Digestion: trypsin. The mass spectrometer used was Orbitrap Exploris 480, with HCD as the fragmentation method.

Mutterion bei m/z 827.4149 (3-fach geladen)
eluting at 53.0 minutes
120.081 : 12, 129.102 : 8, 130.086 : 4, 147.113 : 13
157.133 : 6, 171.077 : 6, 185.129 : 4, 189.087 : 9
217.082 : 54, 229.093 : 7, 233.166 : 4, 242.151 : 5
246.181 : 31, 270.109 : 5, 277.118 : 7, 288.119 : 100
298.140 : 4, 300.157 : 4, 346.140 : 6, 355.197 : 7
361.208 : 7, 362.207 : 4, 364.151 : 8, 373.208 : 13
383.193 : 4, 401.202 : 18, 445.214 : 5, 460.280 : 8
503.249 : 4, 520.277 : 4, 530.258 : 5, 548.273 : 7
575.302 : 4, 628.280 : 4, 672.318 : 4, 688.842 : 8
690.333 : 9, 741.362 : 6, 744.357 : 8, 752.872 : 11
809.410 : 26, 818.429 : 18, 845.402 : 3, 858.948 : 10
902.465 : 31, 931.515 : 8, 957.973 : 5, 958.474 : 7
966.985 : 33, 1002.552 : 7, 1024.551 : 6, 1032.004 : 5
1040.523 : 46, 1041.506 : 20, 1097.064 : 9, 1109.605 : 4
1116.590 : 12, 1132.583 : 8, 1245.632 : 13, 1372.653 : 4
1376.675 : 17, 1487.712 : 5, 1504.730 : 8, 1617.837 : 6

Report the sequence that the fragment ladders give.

At charge 3+, a precursor m/z of 827.4149 gives a neutral mass of 2479.223 Da.

Take water plus a proton (19.018) as the start and read the y series from the C-terminus:
y1 147.113: +128.095 = K
y2 246.181: +99.068 = V
y3 361.208: +115.027 = D
y4 460.280: +99.072 = V
y5 575.302: +115.022 = D
y6 690.333: +115.031 = D
y7 818.429: +128.096 = K
y8 931.515: +113.086 = L/I
y9 1002.552: +71.037 = A
y10 1116.590: +114.038 = N
y11 1245.632: +129.042 = E
y12 1376.675: +131.043 = M
y13 1504.730: +128.055 = Q
How far from the last y ion to MH+? 975.50 = a gap, left open

b series, read from the N-terminus, beginning at a proton (1.007):
b2 217.082: +216.075 = a gap that may be C + L/I, or D + T, or E + S (this step gives no order)
b3 288.119: +71.037 = A
b4 401.202: +113.083 = L/I
b5 548.273: +147.071 = F

Between the cleavages of b 548.273 and y 1504.730, by the precursor mass: 428.23 = a gap, left open

What the steps support is [gap 216.075]ALF[gap 428.23]QMENALKDDVDVK; they leave the rest open. Any L could be I.

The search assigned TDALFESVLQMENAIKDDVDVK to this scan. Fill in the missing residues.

216.075 Da is TD, whose residues add up to 216.075.
428.23 Da is ESVL, whose residues add up to 428.227.
The whole peptide comes to 2479.215 Da, against 2479.223 measured.

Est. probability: 99%
Annotation:
120.081 Imm-F
129.102 y1-H2O
130.086 y1-NH3
147.113 y1
157.133 int. AL-CO
185.129 int. AL
189.087 a2
217.082 b2
242.151 int. LQ
246.181 y2
270.109 b3-H2O
277.118 int. FE
288.119 b3
300.157 int. DAL
346.140 int. FES-H2O
361.208 y3
364.151 int. FES
373.208 a4
383.193 b4-H2O
401.202 b4
460.280 y4
520.277 a5
530.258 b5-H2O
548.273 b5
575.302 y5
672.318 y6-H2O
688.842 y12++
690.333 y6
744.357 y13-NH3++
752.872 y13++
809.410 y14++
818.429 y7
845.402 b8-H2O
858.948 y15++
902.465 y16++
931.515 y8
957.973 y17-H2O++
958.474 y17-H2O++ isotope
966.985 y17++
1002.552 y9
1032.004 y18-NH3++
1040.523 y18++
1097.064 y19++
1116.590 y10
1132.583 y20++
1245.632 y11
1376.675 y12
1487.712 y13-NH3
1504.730 y13
1617.837 y14